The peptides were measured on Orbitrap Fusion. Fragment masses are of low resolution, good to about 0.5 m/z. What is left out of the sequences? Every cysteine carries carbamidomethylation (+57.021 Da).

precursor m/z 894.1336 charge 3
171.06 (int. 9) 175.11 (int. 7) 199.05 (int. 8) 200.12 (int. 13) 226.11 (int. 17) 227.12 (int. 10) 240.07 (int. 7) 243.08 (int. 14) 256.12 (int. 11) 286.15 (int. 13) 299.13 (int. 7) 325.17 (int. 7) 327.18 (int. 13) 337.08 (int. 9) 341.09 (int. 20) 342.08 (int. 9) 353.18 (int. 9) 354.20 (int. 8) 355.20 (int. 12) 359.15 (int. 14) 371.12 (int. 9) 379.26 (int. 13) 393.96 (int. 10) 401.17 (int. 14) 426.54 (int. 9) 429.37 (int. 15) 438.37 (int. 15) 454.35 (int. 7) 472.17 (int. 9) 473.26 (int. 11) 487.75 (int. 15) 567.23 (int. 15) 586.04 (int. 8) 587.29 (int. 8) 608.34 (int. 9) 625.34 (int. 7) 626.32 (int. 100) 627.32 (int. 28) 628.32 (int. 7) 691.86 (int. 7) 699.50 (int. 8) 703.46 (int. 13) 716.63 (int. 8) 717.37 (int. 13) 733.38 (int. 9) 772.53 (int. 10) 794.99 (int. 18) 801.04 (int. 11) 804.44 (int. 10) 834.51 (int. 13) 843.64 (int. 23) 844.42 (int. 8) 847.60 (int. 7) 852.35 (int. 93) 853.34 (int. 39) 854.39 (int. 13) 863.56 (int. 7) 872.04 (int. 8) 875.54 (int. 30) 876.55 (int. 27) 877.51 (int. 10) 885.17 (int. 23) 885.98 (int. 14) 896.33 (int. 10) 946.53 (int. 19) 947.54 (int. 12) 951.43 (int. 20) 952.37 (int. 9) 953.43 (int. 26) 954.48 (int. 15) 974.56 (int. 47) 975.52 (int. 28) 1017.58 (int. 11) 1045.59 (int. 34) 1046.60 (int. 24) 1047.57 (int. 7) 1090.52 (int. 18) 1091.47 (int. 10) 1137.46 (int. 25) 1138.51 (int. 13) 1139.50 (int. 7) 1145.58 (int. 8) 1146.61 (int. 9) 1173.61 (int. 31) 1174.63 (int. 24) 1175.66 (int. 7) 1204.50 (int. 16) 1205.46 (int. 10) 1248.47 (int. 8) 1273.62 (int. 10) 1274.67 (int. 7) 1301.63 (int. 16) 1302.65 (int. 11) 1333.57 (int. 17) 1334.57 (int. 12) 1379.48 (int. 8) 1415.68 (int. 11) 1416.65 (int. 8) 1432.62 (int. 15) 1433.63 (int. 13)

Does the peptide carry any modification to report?
Yes, specifically a heavy SILAC label on R3 and a heavy SILAC label on K24.

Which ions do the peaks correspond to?
  286.15 y2
  401.17 y3
  626.32 y5
  852.35 y7
  951.43 y8
  1137.46 y10
  379.26 b3
  703.46 b6
  804.44 b7
  875.54 b8
  438.37 b8^2
  974.56 b9
  487.75 b9^2
  1045.59 b10
  1173.61 b11
  1301.63 b12
  1415.68 b13
  772.53 b14^2
  801.04 b15^2
  1248.47 y11-NH3
  699.50 b13-H2O^2
  946.53 a9
  1017.58 a10
  587.29 b5-NH3 or b11^2
  627.32 y5 13C
  853.34 y7 13C
  952.37 y8 13C
  975.52 b9 13C
  1046.60 b10 13C
  1138.51 y10 13C
  1174.63 b11 13C
  1302.65 b12 13C
  1416.65 b13 13C

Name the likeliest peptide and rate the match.
VLR[Label:13C(6)15N(4)]PQVTAVAQQNQGEVPEPQDMK[Label:13C(6)15N(2)] [firm]